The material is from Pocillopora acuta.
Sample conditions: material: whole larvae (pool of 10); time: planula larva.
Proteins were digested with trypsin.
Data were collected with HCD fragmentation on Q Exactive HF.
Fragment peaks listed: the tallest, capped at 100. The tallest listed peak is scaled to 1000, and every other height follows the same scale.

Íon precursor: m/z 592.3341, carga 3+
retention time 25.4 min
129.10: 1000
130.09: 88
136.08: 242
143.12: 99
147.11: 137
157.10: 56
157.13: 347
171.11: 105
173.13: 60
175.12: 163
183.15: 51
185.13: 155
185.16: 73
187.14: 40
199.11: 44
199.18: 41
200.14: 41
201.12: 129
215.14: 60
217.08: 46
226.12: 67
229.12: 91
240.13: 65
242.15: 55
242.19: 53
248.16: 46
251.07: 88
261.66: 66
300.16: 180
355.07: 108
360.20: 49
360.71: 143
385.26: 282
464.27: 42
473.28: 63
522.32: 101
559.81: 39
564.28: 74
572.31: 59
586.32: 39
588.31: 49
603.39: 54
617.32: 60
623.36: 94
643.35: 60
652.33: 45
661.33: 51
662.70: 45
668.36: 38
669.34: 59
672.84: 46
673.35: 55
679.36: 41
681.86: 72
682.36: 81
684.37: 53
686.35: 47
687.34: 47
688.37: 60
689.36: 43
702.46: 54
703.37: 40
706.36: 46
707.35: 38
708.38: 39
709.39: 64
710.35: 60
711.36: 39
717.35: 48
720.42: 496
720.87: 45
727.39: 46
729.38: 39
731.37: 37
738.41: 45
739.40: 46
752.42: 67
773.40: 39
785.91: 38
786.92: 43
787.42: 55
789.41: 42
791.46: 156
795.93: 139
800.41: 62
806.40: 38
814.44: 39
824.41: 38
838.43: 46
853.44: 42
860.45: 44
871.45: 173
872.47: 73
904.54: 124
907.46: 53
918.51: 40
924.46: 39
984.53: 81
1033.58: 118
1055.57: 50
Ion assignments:
ion	m/z
a_2	157.13
y_1	175.12
b_2	185.13
y_4 2+	261.66
b_3	300.16
y_6 2+	360.71
y_3	385.26
y_4	522.32
y_5	623.36
y_6	720.42
y_14-H2O 2+	786.92
y_14-NH3 2+	787.42
y_7	791.46
y_14 2+	795.93
b_8-H2O	853.44
b_8	871.45
y_8	904.54
b_9	984.53
y_9	1033.58
b_10	1055.57
Top hit: ALDLSNKELAPTHPIR
Confidence in the match: firm
Alternative assignments: none
PTMs: none
Chemical formula: C78H131N23O24
Theoretical neutral mass: 1773.9737 Da
Precursor error: +3.8 ppm
Bond coverage: 10 of 15
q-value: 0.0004